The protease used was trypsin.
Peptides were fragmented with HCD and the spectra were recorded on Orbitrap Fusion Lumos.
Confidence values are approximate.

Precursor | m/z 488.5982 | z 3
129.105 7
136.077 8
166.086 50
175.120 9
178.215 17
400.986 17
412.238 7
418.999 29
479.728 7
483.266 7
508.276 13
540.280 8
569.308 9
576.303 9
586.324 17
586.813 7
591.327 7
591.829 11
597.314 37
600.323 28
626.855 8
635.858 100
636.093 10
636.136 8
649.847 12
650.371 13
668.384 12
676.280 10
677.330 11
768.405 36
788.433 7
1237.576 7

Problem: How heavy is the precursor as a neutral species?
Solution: The neutral mass is 1462.773 Da, from (m/z − 1.00728) × 3.

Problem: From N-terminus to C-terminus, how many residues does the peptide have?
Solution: Peptide length = 14 residues.

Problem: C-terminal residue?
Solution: The residue is phenylalanine (F).

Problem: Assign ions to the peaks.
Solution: 166.086 y(1) | 768.405 y(6) | 412.238 b(4) | 483.266 b(5) | 540.280 b(6) | 597.314 b(7) | 508.276 b(10)²⁺ | 600.323 b(12)²⁺ | 649.847 b(13)²⁺ | 136.077 imm(Y)

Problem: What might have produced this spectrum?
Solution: RPSAAGGVYRPSVF
Probability correct: 99%
Other possibilities: none close

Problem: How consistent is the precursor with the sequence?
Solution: The m/z calculates to 488.5966, so the error is +3.2 ppm.

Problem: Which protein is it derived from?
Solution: Uncharacterized protein (I4F81_008086, A0ACC3C6E2, Pyropia yezoensis), residues 236 to 249.

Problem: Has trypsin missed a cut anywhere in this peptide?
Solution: Missed cleavages: none.

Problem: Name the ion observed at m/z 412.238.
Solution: That peak, m/z 412.238, is b(4): the first 4 residues (RPSA), charge 1+.